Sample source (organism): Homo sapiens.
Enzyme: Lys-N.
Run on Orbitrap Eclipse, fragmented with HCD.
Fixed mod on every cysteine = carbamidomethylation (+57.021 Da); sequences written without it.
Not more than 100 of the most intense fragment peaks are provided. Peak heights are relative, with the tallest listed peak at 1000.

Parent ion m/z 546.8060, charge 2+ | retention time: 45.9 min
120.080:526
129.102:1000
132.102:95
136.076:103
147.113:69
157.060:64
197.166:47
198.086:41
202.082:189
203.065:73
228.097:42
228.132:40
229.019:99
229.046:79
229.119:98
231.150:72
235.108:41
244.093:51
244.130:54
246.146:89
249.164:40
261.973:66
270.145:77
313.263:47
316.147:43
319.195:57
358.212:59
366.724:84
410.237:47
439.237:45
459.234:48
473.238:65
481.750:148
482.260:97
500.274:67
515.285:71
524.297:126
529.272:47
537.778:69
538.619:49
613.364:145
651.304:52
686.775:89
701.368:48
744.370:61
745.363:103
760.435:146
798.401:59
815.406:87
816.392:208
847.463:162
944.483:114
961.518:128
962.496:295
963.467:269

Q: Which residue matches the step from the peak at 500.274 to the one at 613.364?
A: The gap amounts to 113.090; the matching residue is leucine or isoleucine (L/I) at residue mass 113.084.

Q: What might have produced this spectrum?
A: KKNELFSNL
Confidence: confident

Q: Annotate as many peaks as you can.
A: y1 +L = 132.102, y2 +N = 246.146, b4 = 500.274, b5 +L = 613.364, b6 +F = 760.435, b7 +S = 847.463, b8 +N = 961.518, y2-H2O = 228.132, y2-NH3 = 229.119, y3-NH3 = 316.147, b8-NH3 = 944.483, imm(F) = 120.080

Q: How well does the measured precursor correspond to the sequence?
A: Error in ppm: -0.1 (calculated m/z 546.8060).

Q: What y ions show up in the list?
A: y1 and y2.

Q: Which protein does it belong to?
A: Na(+)/H(+) exchange regulatory cofactor NHE-RF1 (NHERF1, O14745), residues 350 to 358.

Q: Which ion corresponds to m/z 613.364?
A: The identity of the m/z 613.364 peak is b5: the first 5 residues (KKNEL), charge 1+.